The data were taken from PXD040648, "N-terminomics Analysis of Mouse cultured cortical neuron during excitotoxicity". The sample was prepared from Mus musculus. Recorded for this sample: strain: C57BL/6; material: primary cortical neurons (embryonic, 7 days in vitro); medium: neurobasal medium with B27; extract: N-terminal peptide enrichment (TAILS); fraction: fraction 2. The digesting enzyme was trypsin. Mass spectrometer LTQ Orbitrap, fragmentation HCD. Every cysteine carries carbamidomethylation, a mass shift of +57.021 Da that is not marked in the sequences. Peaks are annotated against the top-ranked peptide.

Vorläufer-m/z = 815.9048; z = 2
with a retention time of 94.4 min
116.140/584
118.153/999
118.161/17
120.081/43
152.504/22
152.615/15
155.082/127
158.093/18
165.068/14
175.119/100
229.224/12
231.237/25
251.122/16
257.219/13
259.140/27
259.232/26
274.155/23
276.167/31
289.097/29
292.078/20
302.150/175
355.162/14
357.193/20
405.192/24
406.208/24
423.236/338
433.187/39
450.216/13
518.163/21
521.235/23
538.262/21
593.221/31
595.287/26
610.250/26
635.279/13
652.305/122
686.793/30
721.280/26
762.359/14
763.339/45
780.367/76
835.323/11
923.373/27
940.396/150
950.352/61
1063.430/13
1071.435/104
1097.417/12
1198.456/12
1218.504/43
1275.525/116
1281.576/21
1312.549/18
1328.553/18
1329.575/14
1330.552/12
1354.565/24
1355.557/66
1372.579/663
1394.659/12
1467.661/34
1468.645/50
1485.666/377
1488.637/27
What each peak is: y1 175.119 | y2 276.167 | y3 423.236 | y4 538.262 | y5 595.287 | y6 652.305 | y7 780.367 | y8 940.396 | y9 1071.435 | y10 1218.504 | y11 1275.525 | y12 1372.579 | y12^2+ 686.793 | y13 1485.666 | b2 259.232 | y1-NH3 158.093 | y2-NH3 259.140 | y3-NH3 406.208 | y4-NH3 521.235 | y6-NH3 635.279 | y7-H2O 762.359 | y7-NH3 763.339 | y8-NH3 923.373 | y12-H2O 1354.565 | y12-NH3 1355.557 | y13-H2O 1467.661 | y13-NH3 1468.645 | a1 118.153 | a2 231.237 | internal PG 155.082 | internal CQ 289.097 | internal MC 292.078 | internal PGF 302.150 | internal PGFMC 593.221 | internal PGFMCQ 721.280 | F immonium 120.081
First choice: [Dimethyl:2H(4)]-IIPGFMCQGGDFTR (prob. 90%)
Mods: a deuterated dimethyl label on the N-terminus
Backbone bonds with an ion: 13 of 13
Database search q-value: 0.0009
Order not fixed by the main ion series: none